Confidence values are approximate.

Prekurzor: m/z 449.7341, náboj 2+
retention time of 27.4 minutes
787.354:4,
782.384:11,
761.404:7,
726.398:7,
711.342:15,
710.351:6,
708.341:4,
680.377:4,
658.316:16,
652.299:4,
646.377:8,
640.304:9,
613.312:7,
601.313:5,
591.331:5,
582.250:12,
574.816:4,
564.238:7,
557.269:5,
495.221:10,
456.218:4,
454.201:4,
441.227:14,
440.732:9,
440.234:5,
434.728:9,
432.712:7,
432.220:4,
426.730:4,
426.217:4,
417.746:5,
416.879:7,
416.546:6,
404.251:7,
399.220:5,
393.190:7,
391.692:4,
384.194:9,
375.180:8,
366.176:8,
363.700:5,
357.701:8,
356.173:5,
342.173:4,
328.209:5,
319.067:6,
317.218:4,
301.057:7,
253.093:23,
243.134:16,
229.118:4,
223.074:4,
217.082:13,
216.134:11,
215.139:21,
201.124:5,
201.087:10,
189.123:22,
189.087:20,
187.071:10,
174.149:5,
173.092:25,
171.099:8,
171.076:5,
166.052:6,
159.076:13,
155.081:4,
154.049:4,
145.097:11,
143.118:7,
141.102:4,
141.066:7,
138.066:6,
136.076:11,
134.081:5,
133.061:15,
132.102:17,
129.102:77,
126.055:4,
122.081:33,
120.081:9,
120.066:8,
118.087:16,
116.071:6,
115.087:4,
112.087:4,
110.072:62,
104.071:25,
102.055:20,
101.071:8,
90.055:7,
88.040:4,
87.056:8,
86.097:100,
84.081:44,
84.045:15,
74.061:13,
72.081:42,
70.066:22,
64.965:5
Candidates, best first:
#1 HDIESKGL (prob. 99%)
Precursor error: -2.2 ppm
Explained intensity: 34%
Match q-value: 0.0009
Protein match: Nitric oxide synthase 3 (NOS3, P29474)
Observed mass: 897.454 Da
Ions assigned: 86.097 L/I immonium; 110.072 H immonium; 84.081 K-NH3 immonium; 253.093 b2; 189.123 y2; 102.055 E immonium; 132.102 y1; 84.045 E-H2O immonium; 582.250 b5; 495.221 b4; 440.732 p-H2O++; 375.180 b7-H2O++; 646.377 y6; 366.176 b3; 564.238 b5-H2O; 761.404 y7; 404.251 y4; 710.351 b6; 317.218 y3; 88.040 D immonium

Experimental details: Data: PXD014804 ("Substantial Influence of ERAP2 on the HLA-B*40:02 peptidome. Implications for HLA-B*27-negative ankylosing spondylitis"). Species sampled: Homo sapiens. Peptides analyzed as is, no protease digest. Instrument: Q Exactive (fragmentation by HCD).